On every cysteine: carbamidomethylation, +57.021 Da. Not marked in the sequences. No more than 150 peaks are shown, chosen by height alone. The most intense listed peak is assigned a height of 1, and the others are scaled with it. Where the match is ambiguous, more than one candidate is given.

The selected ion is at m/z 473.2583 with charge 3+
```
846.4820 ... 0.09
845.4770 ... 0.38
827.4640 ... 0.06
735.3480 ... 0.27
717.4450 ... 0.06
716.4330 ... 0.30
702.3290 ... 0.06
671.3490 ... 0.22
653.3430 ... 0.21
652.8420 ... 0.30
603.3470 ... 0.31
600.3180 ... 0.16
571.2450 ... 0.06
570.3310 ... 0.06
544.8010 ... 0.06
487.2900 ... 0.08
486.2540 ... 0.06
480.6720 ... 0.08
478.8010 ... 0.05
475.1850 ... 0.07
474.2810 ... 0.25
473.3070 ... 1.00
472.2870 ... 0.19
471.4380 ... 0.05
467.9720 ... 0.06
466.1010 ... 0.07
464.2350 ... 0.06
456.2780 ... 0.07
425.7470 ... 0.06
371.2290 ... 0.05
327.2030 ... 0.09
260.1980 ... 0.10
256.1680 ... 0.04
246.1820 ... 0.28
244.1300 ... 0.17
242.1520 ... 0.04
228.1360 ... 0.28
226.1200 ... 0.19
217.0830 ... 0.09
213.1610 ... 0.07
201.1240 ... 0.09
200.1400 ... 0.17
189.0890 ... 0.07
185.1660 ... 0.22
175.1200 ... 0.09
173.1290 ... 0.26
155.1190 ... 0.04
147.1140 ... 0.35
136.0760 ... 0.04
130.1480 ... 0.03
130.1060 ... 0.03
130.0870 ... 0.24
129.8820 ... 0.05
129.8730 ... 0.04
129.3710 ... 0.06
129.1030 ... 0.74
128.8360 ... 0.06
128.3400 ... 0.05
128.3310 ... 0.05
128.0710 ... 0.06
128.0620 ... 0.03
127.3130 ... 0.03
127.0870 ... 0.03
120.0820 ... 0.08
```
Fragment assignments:
147.1140	y1
260.1980	y2
603.3470	y5
716.4330	y6
845.4770	y7
487.2900	y8 2+
544.8010	y9 2+
652.8420	y11 2+
201.1240	b2
702.3290	b6
129.1030	y1-H2O
130.0870	y1-NH3
371.2290	y3-NH3
827.4640	y7-H2O
600.3180	y10-H2O 2+
173.1290	a2
486.2540	internal-DKEL
653.3430	y11 2+ M+1
846.4820	y7 M+1
Proposed peptide: LSEDKELSQQLK
Confidence: 0.99
Elemental formula: C60H104N16O23
Cleavages seen: 9 of 11
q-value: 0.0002
Order not fixed by the main ion series: S8-Q10

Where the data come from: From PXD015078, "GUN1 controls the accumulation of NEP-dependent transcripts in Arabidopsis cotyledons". Source organism: Arabidopsis thaliana. Sample details: strain: Col-0; genotype: wild type; material: seedlings (cotyledons); treatment: lincomycin; time: 6 days after sowing; extract: soluble protein fraction. For digestion, trypsin was used. The mass spectrometer was Q Exactive.